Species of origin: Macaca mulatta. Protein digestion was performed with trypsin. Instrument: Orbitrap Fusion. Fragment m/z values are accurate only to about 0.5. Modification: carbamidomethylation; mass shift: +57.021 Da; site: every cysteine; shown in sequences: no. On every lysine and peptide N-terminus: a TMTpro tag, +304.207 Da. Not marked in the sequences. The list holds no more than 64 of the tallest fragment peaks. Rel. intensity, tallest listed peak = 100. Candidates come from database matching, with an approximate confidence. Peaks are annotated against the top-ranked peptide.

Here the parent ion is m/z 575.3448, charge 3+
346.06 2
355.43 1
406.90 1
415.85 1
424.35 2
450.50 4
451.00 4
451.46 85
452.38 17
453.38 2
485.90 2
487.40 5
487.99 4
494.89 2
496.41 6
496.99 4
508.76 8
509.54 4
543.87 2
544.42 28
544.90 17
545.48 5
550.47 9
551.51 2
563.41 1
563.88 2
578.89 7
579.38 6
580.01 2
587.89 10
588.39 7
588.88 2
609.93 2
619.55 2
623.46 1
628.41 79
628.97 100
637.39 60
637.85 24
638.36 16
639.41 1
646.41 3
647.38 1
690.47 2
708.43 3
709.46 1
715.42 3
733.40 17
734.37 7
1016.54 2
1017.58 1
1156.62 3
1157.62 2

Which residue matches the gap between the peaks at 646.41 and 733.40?
The step is 86.99; serine (S) has residue mass 87.03 and matches it.

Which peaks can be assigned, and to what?
451.46: y1, 550.47: y2, 708.43: y4, 496.41: y6(2+), 646.41: b3, 733.40: b4, 1016.54: b6, 508.76: b6(2+), 544.42: b7(2+), 637.85: b9(2+), 619.55: y3-H2O, 690.47: y4-H2O, 487.40: y6-H2O(2+), 715.42: b4-H2O, 1156.62: b8-H2O, 578.89: b8-H2O(2+), 628.41: b9-H2O(2+) or b3-H2O, 452.38: y1 iso1, 551.51: y2 iso1, 647.38: b3 iso1, 709.46: y4 iso1, 734.37: b4 iso1, 1017.58: b6 iso1, 1157.62: b8-H2O iso1

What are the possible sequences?
LDLSPWASVK
ID confidence: 0.99

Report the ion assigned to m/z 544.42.
Peak m/z 544.42 -> b7(2+): the first 7 residues (LDLSPWA), charge 2+.

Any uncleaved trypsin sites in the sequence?
No missed sites.